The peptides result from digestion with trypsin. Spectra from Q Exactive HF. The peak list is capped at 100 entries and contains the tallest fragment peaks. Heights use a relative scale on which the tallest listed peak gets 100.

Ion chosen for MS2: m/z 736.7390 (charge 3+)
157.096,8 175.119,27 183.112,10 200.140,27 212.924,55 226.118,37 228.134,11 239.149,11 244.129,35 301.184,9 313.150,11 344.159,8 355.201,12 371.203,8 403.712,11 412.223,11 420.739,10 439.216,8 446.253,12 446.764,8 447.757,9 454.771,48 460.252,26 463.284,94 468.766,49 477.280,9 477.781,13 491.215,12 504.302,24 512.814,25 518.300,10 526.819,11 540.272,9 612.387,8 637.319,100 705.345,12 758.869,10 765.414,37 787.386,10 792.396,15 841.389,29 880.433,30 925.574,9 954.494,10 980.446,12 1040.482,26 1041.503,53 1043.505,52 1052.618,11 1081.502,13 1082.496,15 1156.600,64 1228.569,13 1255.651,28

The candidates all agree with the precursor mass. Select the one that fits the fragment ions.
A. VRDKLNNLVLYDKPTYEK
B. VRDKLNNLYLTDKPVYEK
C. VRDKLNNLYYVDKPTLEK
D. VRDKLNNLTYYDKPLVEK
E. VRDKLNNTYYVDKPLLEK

A = VRDKLNNLVLYDKPTYEK. b and y ions with a match: 14 for A, 6 for B, 5 for C, 5 for D and 3 for E.

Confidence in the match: 99%
Fragment assignments: y3 (439.216), y4 (540.272), y5 (637.319), y6 (765.414), y7 (880.433), y8 (1043.505), y9 (1156.600), y10 (1255.651), b3 (371.203), b5 (612.387), b7++ (420.739), b8++ (477.280), b9 (1052.618), b9++ (526.819), b2-NH3 (239.149), b6-NH3++ (355.201), b7-NH3++ (412.223), b8-NH3++ (468.766), b9-NH3++ (518.300), internal-PTYE (491.215)